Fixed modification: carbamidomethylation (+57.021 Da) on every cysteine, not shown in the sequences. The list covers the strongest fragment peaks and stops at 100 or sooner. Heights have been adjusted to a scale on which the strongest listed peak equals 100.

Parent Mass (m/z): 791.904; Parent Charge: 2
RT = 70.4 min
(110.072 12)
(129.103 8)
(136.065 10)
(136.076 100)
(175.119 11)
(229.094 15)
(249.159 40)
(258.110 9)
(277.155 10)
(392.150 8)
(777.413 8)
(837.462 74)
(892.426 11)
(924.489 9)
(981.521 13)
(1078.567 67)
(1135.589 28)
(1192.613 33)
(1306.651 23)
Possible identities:
1. YLNGGPGSPAFAYLR [99%]
Chemical formula: C74H107N19O20; Calculated monoisotopic mass: 1581.7940 Da; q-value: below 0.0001; Precursor neutral mass: 1581.793 Da; Residues the ladder does not order: Y1-L2, P9-L14
Explained peaks: y1 (175.12); y7 (837.46); y8 (924.49); y9 (981.52); y10 (1078.57); y11 (1135.59); y12 (1192.61); y13 (1306.65); b2 (277.16); a2 (249.16); int. NGG (229.09); imm(Y) (136.08)

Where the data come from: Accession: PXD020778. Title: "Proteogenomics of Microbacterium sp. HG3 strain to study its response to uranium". Organism of origin: Microbacterium sp. The sample: strain: HG3. Enzyme used for proteolysis: trypsin. Which instrument? Q Exactive HF.